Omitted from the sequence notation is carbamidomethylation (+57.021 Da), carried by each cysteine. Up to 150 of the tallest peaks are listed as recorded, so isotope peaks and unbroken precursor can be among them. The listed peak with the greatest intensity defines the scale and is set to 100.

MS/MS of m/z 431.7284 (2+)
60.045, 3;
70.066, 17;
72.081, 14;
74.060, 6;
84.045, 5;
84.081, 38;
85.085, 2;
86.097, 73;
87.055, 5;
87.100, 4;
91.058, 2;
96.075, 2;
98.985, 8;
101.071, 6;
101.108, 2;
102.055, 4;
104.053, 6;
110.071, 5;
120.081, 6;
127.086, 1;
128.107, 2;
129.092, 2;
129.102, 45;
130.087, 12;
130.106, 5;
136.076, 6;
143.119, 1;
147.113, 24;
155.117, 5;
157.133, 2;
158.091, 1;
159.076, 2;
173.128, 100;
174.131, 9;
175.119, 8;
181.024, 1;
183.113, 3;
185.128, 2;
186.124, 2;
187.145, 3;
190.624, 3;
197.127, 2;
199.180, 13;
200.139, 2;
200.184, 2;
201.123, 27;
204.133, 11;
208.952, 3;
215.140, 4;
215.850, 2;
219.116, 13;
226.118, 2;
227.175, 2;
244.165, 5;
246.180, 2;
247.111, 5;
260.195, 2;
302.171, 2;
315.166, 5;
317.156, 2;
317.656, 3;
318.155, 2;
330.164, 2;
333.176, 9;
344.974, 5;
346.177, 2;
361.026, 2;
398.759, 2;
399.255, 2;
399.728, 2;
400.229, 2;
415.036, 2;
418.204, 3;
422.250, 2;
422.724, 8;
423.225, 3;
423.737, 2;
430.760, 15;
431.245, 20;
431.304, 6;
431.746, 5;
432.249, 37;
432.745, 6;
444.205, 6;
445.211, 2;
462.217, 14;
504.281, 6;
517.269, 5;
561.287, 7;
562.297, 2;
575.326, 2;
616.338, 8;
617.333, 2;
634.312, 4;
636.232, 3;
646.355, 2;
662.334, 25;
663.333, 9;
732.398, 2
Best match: SITVEEGK (confidence 99%)
Chemical formula: C36H63N9O15
Error: -2.4 ppm
Matched intensity: 62%
Bonds covered: 6 of 7
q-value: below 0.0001
Observed mass: 861.442 Da
Order not shown by the fragments: S1-I2
Identified fragments: y1 (147.113); y2 (204.133); y3 (333.176); y4 (462.217); y5 (561.287); y6 (662.334); b2 (201.123); b3 (302.171); y1-H2O (129.102); y1-NH3 (130.087); y2-H2O (186.124); y3-H2O (315.166); y4-H2O (444.205); b2-H2O (183.113); a1 (60.045); a2 (173.128); precursor-H2O++ (422.724); int IT-CO (187.145); int IT-H2O (197.127); int IT (215.140); int TVE (330.164); immonium V (72.081); immonium T (74.060); immonium E-H2O (84.045); immonium K-NH3 (84.081); immonium L/I (86.097); immonium K (101.108); immonium E (102.055); immonium K-NH3 M+1 (85.085); immonium L/I M+1 (87.100); y1-H2O M+1 (130.106); a2 M+1 (174.131); precursor-H2O++ M+1 (423.225); y4-H2O M+1 (445.211); y6 M+1 (663.333)
Looks chimeric with: M[+15.9949]VVVGEGR, 2+, precursor 431.73. Ions: y1 (175.119); b2 (247.111); b3 (346.177); y4 (418.204); y5 (517.269); y6 (616.338)

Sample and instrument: The sample originates from Nasonia vitripennis. Digestion protease: trypsin. Mass spectrometer: Q Exactive HF.